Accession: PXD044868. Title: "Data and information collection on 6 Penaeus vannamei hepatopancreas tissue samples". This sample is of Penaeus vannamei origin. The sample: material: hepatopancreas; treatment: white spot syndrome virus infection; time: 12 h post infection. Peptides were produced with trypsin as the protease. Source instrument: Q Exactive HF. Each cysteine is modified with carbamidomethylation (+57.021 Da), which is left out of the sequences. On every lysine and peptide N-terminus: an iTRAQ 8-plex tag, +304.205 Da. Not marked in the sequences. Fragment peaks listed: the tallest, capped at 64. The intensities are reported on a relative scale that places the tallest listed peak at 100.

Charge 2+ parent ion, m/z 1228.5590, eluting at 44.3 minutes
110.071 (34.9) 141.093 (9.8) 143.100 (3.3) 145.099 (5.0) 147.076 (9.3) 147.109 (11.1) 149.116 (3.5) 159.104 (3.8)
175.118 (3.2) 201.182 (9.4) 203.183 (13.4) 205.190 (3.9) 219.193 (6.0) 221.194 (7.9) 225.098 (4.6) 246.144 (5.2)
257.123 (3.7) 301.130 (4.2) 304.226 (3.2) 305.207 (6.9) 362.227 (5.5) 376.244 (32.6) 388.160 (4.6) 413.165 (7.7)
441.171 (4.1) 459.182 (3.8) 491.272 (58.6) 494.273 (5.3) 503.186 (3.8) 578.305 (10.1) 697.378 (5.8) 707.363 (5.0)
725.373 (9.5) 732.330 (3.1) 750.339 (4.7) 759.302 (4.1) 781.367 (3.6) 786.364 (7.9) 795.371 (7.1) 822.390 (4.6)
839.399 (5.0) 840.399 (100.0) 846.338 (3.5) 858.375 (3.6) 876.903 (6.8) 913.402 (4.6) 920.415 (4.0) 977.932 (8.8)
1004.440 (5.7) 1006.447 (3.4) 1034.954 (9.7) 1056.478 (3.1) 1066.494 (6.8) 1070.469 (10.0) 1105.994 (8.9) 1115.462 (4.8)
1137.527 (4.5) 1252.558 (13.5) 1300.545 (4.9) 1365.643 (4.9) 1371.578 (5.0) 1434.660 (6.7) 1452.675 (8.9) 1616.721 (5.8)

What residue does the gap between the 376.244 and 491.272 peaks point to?
The residue mass of aspartate (D) is 115.027, which matches the gap of 115.028.

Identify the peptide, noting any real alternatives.
ADSFDPEADLSHYSDGGAAVQ
Confidence: very high, 99%
Other possibilities: none found

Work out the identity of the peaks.
- b5, 840.399
- b2, 491.272
- immonium H, 110.071
- b1, 376.244
- b9, 1252.558
- b3, 578.305
- b18(2+), 1070.469
- b17(2+), 1034.954
- b4, 725.373
- y1, 147.076
- b19(2+), 1105.994
- b11, 1452.675
- b15(2+), 977.932
- b12-18(2+), 786.364
- int. DPEA, 413.165
- b12(2+), 795.371
- b7, 1066.494
- b13(2+), 876.903
- b11-18, 1434.660
- a4, 697.378
- y16, 1616.721
- y10, 1004.440
- y2, 246.144
- b4-18, 707.363
- b10, 1365.643
- int. SHY, 388.160
- b5-18, 822.390
- int. SH, 225.098
- b8, 1137.527
- int. HY, 301.130
- b14(2+), 920.415
- int. HYSD, 503.186
- int. GGAA, 257.123
- b16(2+), 1006.447

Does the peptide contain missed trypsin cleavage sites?
It has none.